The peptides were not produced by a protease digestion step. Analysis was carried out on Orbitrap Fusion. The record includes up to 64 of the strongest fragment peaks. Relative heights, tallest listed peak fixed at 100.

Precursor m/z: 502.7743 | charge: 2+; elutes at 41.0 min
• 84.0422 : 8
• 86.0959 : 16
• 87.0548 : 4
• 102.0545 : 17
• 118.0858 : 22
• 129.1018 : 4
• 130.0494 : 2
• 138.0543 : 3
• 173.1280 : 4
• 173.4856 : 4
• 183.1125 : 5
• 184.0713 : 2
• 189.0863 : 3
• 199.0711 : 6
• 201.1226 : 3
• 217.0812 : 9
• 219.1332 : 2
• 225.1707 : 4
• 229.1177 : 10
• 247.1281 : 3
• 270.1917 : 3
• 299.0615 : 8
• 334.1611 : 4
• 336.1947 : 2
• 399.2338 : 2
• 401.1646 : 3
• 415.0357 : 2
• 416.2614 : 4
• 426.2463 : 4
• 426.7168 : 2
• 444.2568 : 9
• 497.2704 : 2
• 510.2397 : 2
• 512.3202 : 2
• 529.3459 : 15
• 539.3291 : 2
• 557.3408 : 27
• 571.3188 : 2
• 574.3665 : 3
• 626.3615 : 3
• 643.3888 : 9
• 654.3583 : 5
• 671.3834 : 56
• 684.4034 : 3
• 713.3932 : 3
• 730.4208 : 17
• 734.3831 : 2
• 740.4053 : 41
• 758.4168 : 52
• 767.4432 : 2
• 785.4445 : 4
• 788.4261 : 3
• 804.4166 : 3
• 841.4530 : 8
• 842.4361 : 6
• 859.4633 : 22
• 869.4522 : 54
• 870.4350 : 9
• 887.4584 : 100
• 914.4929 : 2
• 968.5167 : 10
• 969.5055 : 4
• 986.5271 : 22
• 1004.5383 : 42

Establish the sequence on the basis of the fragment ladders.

With a charge of 2+, the precursor at m/z 502.7743 amounts to 1003.534 Da as a neutral molecule.

y-ion ladder, read starting at the C-terminus, from H2O plus a proton (19.018):
y1 118.0858: +99.0680 = V
y2 247.1281: +129.0423 = E
y3 334.1611: +87.0330 = S
Delta mass, final y ion to intact peptide (MH+): 670.38 = a gap of unknown composition

b series, read from the N-terminus, beginning at a proton (1.007):
b2 270.1917: +269.1844 = a gap that may be L/I + R (this step gives no order)
b4 444.2568: +174.0651 = a gap that may be A + C, or S + S (this step gives no order)
b5 557.3408: +113.0840 = L/I
b6 671.3834: +114.0426 = N
b7 758.4168: +87.0334 = S
b8 887.4584: +129.0416 = E
Step from the final b ion to the whole peptide (MH+ - H2O): 99.07 = V

These steps get as far as [269.1844][174.0651]LNSEV, leaving the gaps open. Leu and Ile weigh the same, so both are written L.

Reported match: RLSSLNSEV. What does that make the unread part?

Gap 269.1844 -> RL (269.185)
Gap 174.0651 -> SS (174.064)
Its calculated mass is 1003.530 Da, and the precursor gives 1003.534.

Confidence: very strong, 99%
Marked peaks:
* 86.0959 = L/I immonium
* 87.0548 = N immonium
* 102.0545 = E immonium
* 118.0858 = y_1
* 173.1280 = int LS-CO
* 183.1125 = int LS-H2O
* 189.0863 = int SE-CO
* 199.0711 = int SE-H2O
* 201.1226 = int LS
* 217.0812 = int SE
* 229.1177 = y_2-H2O
* 247.1281 = y_2
* 270.1917 = b_2
* 334.1611 = y_3
* 336.1947 = b_6 2+
* 416.2614 = a_4
* 426.2463 = b_4-H2O
* 444.2568 = b_4
* 529.3459 = a_5
* 539.3291 = b_5-H2O
* 557.3408 = b_5
* 643.3888 = a_6
* 654.3583 = b_6-NH3
* 671.3834 = b_6
* 730.4208 = a_7
* 740.4053 = b_7-H2O
* 758.4168 = b_7
* 859.4633 = a_8
* 869.4522 = b_8-H2O
* 870.4350 = b_8-NH3
* 887.4584 = b_8
* 1004.5383 = precursor